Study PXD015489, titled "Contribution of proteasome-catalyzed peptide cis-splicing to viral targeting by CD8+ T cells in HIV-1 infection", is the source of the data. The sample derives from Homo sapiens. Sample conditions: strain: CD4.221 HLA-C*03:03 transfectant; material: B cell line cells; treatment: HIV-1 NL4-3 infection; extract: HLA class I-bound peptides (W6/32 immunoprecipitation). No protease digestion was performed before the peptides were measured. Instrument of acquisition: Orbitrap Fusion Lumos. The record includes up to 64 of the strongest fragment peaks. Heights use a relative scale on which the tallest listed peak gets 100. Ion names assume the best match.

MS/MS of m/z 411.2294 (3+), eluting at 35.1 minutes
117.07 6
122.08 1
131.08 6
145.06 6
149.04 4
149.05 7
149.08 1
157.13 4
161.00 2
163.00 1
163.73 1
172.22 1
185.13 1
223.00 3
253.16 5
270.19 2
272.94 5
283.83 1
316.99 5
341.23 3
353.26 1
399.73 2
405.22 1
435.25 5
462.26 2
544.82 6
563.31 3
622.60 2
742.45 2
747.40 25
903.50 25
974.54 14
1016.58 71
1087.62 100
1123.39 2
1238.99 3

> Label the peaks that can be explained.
{"462.26": "y4", "563.31": "y5 +T", "747.40": "y7 +PS", "903.50": "y8 +R", "1016.58": "y9 +L", "1087.62": "y10 +A", "145.06": "b2 +GS", "117.07": "a2", "405.22": "prec-H2O+++", "157.13": "internal AL-CO", "185.13": "internal AL", "270.19": "internal LR", "341.23": "internal ALR"}

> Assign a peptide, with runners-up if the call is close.
GSALRPSTSRSL
Reliability: 99%

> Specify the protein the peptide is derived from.
Vimentin (VIM, P08670), residues 41 to 52.